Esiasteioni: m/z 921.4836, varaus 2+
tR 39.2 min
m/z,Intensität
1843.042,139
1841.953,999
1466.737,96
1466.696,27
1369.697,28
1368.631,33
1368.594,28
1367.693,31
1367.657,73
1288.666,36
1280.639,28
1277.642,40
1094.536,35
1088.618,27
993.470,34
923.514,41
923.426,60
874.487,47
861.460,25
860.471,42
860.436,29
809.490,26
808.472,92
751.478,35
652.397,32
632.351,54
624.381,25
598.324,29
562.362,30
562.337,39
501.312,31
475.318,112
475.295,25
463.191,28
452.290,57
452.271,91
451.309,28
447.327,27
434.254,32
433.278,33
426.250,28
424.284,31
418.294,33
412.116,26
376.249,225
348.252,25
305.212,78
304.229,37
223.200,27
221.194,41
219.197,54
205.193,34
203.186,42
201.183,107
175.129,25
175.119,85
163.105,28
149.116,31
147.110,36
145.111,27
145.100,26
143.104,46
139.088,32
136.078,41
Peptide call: [+304.2054]-AVSWTFSEENVIR (confidence 0.99)
Mods: an iTRAQ 8-plex tag on the N-terminus
Chemical formula: C76[13C]7H128N21[15N]O25
Calculated monoisotopic mass: 1840.9626 Da
Matched intensity: 21%
Bond coverage: 6 of 12
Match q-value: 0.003
Organism: Felis catus
Order not shown by the fragments: T5-E9, N10-I12
Fragment annotation: y1 = 175.119, tag ion = 305.212, a1 = 348.252, b1 = 376.249, a2 = 447.327, b2 = 475.318, y4 = 501.312, y9 = 1094.536, y10 = 1280.639, y11 = 1367.657, y12 = 1466.737

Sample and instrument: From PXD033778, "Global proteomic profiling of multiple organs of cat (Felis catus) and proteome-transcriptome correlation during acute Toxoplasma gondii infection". The origin of the sample is Felis catus. Experimental condition: time: 7 days post-infection. Protease used: trypsin. Spectrometer: TripleTOF 5600.